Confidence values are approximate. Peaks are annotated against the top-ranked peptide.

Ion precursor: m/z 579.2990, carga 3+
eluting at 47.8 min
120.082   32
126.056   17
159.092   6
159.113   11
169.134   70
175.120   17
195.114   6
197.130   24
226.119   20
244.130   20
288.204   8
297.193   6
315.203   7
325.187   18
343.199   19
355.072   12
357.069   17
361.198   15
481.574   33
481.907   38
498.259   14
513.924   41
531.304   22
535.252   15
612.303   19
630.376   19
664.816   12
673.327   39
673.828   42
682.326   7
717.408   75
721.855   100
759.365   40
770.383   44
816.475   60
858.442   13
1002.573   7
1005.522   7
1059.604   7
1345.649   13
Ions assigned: y1 +R = 175.120, y2 +W = 361.198, y3 +H = 498.259, y4 +N = 612.303, y5 +F = 759.365, y6 +V = 858.442, y10 = 1345.649, y10²⁺ = 673.327, y11²⁺ +P = 721.855, y11³⁺ = 481.574, y12²⁺ +P = 770.383, y12³⁺ = 513.924, b2 +PV = 197.130, y10-NH3²⁺ = 664.816, a2 = 169.134, int PP = 195.114, int PPPNE = 535.252, int PPPNEF = 682.326, immonium F = 120.082, immonium W = 159.092, y11³⁺ isotope = 481.907, y10²⁺ isotope = 673.828
Best hit: PVPPPNEFVFNHWR - 99%
Mass error: +7.0 ppm

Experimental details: The material is from Homo sapiens. Fragmentation technique: HCD.